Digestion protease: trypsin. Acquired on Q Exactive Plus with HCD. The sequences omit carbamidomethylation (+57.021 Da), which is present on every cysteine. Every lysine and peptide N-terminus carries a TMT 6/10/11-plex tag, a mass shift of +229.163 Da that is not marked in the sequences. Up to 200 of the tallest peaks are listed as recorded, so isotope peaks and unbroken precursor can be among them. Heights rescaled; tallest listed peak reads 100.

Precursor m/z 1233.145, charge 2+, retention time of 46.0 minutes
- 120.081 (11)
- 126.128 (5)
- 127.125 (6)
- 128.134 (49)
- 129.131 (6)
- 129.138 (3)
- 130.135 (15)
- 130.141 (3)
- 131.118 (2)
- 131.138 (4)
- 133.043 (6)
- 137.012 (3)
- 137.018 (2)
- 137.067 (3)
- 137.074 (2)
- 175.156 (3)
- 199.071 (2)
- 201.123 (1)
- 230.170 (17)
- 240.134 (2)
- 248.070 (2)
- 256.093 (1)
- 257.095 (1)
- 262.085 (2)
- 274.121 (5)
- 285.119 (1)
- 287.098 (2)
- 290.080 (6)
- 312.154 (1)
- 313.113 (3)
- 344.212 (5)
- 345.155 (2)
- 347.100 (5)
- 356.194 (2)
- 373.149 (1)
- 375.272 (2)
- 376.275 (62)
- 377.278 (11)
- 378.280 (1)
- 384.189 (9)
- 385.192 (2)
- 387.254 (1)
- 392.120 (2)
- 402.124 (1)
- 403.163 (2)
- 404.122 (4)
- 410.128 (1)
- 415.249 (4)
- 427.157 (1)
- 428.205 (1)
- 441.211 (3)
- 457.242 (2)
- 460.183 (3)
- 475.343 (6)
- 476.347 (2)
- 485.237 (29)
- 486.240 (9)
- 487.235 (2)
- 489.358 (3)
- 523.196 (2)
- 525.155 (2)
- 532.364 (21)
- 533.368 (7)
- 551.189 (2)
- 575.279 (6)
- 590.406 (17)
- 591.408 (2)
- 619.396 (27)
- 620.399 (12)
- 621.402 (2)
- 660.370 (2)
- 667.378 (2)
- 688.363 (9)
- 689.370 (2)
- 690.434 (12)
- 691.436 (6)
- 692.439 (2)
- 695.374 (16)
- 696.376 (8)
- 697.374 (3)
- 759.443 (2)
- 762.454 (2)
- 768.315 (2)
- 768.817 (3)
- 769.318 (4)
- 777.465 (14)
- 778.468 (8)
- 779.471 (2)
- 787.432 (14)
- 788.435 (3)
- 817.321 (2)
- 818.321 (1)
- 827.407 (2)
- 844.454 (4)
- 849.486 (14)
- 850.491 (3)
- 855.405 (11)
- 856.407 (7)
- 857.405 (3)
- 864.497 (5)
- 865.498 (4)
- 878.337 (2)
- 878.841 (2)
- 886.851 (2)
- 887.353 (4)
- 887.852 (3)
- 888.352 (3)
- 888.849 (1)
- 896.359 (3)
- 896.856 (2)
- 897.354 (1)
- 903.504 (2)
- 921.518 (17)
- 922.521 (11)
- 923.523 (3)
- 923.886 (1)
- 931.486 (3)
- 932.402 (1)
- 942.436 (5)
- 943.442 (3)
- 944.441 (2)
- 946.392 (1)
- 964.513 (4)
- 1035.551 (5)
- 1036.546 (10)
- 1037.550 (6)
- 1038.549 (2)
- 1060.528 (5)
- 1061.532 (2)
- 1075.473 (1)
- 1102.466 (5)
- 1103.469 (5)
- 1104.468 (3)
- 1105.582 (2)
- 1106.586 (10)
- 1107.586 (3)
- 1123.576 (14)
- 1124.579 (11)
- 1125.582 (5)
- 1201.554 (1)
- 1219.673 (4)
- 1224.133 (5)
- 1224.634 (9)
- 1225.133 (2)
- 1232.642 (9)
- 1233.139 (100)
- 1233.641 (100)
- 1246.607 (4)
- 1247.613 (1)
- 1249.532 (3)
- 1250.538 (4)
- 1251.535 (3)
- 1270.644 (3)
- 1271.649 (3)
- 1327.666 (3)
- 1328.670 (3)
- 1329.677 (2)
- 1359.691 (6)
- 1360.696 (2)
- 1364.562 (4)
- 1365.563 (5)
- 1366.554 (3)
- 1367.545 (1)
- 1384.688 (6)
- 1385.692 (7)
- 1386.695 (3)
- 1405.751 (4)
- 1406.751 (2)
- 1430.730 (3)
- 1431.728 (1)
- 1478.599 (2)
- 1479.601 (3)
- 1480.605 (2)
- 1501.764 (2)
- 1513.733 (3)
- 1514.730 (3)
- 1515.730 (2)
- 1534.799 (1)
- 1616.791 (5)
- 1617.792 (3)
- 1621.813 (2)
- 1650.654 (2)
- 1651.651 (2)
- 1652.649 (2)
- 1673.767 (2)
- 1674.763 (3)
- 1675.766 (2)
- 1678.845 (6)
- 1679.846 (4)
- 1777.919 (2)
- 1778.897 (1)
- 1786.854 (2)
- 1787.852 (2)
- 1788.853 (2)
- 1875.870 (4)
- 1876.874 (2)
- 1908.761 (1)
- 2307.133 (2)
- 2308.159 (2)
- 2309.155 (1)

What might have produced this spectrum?
NACLVGSEWIAADSGDTIK
How sure: confident

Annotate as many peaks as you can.
mz,ion
1233.64,prec++ M+1
1233.14,prec++
376.28,y1+
128.13,reporter
230.17,intact tag
590.41,y3+
130.14,reporter
787.43,b5+
849.49,y6+
377.28,y1+ M+1
1106.59,y9+
688.36,b4+
1224.63,prec-NH3++
1678.85,y14+
133.04,imm(C(cam))
129.13,reporter
127.13,reporter
1359.69,b10+
575.28,b3+
1224.13,prec-H2O++
1060.53,b8+
126.13,reporter
344.21,b1+
1035.55,y8+
1616.79,b13+
415.25,b2+
1679.85,y14+ M+1
1875.87,b16+
1246.61,b9+
1219.67,y10+
964.51,y7+
844.45,b6+
1405.75,y11+
131.14,reporter
1617.79,b13+ M+1
1430.73,b11+
460.18,internal-GSEW
1107.59,y9+ M+1
129.14,reporter
489.36,y2+
931.49,b7+
130.14,reporter
850.49,y6+ M+1
788.44,b5+ M+1
1360.70,b10+ M+1
1225.13,prec-NH3++ M+1
1777.92,y15+
1876.87,b16+ M+1
403.16,internal-SEW
660.37,a4+
1501.76,b12+
591.41,y3+ M+1
689.37,b4+ M+1
1406.75,y11+ M+1
762.45,y5+
1061.53,b8+ M+1
1621.81,y13+
1534.80,y12+
1247.61,b9+ M+1
378.28,y1+ M+2
387.25,a2+
1431.73,b11+ M+1